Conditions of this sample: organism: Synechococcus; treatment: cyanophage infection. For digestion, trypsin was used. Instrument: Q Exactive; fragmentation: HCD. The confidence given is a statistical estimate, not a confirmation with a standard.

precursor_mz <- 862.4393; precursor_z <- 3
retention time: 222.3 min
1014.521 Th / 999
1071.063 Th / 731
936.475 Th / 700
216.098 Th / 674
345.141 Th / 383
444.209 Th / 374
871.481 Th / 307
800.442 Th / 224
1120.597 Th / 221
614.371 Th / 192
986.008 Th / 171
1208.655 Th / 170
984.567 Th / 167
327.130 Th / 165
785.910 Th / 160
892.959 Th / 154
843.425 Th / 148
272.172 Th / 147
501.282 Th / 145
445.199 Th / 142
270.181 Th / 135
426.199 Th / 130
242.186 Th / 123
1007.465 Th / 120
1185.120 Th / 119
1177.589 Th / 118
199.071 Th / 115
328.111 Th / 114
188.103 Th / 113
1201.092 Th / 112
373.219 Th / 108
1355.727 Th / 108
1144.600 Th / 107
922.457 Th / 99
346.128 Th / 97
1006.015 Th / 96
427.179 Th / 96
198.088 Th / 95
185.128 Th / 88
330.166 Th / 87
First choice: NTEVLGVSVDSQFSHLAWIQTPR as its M+1 isotope
Assignment confidence: good, 85%
Next best: none
Matched intensity: 85% | Cleavages seen: 15 of 22 | Observed mass: 2584.296 Da (M+1 peak)
Peak annotations: 185.13 is int(LA), 188.10 is a2, 198.09 is b2-H2O, 199.07 is b2-NH3, 216.10 is b2, 270.18 is int(VLG), 272.17 is y2, 327.13 is b3-H2O, 328.11 is b3-NH3, 330.17 is int(TEV), 345.14 is b3, 373.22 is y3, 426.20 is b4-H2O, 427.18 is b4-NH3, 444.21 is b4, 501.28 is y4, 785.91 is y13²⁺, 800.44 is y6, 843.43 is y14²⁺, 871.48 is y7, 936.48 is y16²⁺, 984.57 is y8, 986.01 is y17²⁺, 1006.02 is y18-NH3²⁺, 1014.52 is b10, 1071.06 is y19²⁺, 1120.60 is y20²⁺, 1185.12 is y21²⁺, 1208.66 is y10, 1355.73 is y11